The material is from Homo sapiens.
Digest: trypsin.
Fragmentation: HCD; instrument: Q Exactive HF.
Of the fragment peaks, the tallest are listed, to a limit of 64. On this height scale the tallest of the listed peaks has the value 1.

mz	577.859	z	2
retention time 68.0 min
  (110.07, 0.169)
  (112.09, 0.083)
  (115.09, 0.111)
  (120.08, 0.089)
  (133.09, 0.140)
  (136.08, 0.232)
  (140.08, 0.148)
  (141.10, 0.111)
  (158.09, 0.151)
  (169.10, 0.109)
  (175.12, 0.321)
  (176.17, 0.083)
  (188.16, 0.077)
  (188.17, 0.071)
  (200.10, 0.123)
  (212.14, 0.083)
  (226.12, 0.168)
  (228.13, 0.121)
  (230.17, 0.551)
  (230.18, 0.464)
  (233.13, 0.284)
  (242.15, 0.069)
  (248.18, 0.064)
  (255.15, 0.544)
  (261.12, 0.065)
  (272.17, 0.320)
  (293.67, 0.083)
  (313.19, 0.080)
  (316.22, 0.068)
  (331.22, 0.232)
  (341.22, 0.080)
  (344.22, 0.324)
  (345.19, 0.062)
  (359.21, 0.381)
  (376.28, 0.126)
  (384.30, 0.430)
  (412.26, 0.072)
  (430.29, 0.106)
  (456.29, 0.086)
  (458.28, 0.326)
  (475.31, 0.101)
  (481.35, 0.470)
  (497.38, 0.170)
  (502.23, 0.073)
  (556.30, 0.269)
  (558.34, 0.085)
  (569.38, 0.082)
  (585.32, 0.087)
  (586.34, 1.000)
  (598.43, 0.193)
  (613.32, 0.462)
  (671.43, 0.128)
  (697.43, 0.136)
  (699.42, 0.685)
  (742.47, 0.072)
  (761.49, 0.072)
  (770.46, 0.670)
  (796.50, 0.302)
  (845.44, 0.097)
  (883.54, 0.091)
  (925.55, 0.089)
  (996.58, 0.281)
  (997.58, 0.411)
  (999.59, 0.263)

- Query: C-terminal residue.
  R (arginine).

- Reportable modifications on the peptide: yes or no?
  Yes, specifically a TMT 6/10/11-plex tag on the N-terminus.

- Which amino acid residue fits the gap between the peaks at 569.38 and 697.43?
  Observed 128.05, residue mass 128.06, matched to glutamine (Q).

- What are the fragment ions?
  [(112.09, "immonium R-NH3"), (158.09, "y1-NH3+"), (175.12, "y1+"), (228.13, "internal VQ"), (230.17, "intact tag"), (242.15, "internal QL"), (255.15, "y2-NH3+"), (272.17, "y2+"), (313.19, "internal QLA"), (331.22, "a1+"), (341.22, "internal VQL"), (359.21, "b1+"), (412.26, "internal VQLA"), (430.29, "a2+"), (456.29, "y4+"), (458.28, "b2+"), (558.34, "a3+"), (569.38, "y5+"), (586.34, "b3+"), (671.43, "a4+"), (697.43, "y6+"), (699.42, "b4+"), (742.47, "a5+"), (770.46, "b5+"), (796.50, "y7+"), (883.54, "b6+")]

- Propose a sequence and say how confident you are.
  [+229.1629]-EVQLALPR, 99%

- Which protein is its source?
  Single Ig IL-1-related receptor (SIGIRR, Q6IA17), residues 302 to 309.